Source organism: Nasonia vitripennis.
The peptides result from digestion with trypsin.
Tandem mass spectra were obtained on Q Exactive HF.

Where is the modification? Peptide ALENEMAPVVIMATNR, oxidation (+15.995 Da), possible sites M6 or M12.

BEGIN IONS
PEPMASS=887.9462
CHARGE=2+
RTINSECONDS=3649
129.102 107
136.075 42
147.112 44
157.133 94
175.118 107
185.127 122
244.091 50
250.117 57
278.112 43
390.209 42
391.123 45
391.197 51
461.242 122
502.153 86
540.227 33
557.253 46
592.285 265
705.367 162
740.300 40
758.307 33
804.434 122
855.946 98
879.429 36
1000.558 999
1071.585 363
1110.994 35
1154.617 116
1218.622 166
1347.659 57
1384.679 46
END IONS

Position of the modification: M6. Written out: ALENEM[+15.9949]APVVIMATNR. Compatible with y5 at 592.285, y9 at 1000.558 and y10 at 1071.585: M6. Not compatible: M12.

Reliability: secure
Peak identities: y9 at 1000.558; y10 at 1071.585; y5 at 592.285; y11 at 1218.622; y6 at 705.367; b2 at 185.127; y4 at 461.242; y7 at 804.434; y1 at 175.118; a2 at 157.133; y12 at 1347.659; internal EN at 244.091; b5 at 557.253; internal NEM[+15.9949] at 391.123; y3 at 390.209; precursor-NH3++ at 879.429; b7-NH3 at 758.307; b5-NH3 at 540.227